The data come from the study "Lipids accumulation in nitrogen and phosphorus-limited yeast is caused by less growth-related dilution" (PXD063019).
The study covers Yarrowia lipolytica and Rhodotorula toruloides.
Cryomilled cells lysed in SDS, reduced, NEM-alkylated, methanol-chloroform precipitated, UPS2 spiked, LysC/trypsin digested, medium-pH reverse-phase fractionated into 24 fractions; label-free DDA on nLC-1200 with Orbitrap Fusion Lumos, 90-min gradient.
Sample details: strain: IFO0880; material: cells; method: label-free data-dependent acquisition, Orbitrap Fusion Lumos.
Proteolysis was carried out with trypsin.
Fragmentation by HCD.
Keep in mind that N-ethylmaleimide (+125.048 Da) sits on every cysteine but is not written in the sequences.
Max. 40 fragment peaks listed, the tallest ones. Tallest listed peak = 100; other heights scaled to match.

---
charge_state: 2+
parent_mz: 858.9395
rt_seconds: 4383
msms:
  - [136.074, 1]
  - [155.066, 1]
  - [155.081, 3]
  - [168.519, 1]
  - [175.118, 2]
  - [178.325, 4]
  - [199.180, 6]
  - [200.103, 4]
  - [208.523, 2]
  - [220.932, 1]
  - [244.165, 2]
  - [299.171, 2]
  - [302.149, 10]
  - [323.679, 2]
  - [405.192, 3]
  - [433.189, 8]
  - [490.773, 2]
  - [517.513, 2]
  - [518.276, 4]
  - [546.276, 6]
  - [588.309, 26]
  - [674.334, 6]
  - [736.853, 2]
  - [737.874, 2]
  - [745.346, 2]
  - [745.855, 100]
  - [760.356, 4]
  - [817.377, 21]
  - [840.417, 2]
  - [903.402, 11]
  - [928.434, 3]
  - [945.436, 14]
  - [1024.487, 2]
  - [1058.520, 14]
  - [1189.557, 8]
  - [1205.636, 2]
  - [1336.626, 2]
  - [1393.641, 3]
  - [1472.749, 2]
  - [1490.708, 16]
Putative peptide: LIPGFMLQGGDPTGTGR
Match confidence: 0.99
Alternative assignments: none in contention
Chemical formula: C75H121N21O23S; Intensity explained: 82%; Bonds covered: 10 of 16
Fragment matches:
  175.118 y1
  588.309 y6
  760.356 y8
  817.377 y9
  945.436 y10
  1058.520 y11
  1189.557 y12
  1336.626 y13
  1393.641 y14
  1490.708 y15
  745.855 y15^2+
  736.853 y15-H2O^2+
  199.180 a2
  155.081 int. PG
  299.171 int. LQG
  302.149 int. PGF
  433.189 int. PGFM
  546.276 int. PGFML
  674.334 int. PGFMLQ